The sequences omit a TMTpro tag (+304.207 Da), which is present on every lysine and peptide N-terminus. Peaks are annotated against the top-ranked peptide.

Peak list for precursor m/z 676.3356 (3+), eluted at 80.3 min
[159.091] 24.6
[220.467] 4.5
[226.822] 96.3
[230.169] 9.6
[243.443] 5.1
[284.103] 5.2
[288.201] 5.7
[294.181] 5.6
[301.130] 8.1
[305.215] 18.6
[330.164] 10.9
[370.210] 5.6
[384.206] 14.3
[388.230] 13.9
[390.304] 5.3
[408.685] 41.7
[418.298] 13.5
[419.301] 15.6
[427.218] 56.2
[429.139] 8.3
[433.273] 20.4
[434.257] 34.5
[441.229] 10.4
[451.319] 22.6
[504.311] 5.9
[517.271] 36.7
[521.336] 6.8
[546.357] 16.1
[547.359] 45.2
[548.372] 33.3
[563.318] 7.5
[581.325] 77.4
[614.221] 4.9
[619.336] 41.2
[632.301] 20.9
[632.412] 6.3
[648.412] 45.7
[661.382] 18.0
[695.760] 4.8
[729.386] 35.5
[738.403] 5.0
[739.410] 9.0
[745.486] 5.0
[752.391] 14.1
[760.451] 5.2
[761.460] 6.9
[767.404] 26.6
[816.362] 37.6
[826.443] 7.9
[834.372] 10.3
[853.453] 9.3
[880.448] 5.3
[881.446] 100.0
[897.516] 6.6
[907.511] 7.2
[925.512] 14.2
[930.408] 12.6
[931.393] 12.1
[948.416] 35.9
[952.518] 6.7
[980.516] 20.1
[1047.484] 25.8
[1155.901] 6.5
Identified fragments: {"y4": 388.230, "y5": 517.271, "y6": 632.301, "y7": 834.372, "y8": 948.416, "y9": 1047.484, "b1": 434.257, "b2": 581.325, "b3": 767.404, "b4": 881.446, "b5": 980.516, "y7-18": 816.362, "y7-18(2+)": 408.685, "y8-18": 930.408, "y8-17": 931.393, "b2-18": 563.318, "a3": 739.410, "a4": 853.453, "a5": 952.518, "int(WN)": 301.130, "imm. W": 159.091, "intact tag": 305.215}
Candidate peptides: {"EFWNVVNW(ox)DEAAAR": "strong"}
PTMs: oxidation on W8
Precursor mass error: -1.0 ppm
Explained intensity: 47%
Cleavages seen: 10 of 13
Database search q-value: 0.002
Neutral mass: 2025.985 Da
Order not fixed by the main ion series: A11-R14

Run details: The protein sample was treated with trypsin for digestion. The data come from Orbitrap Fusion Lumos.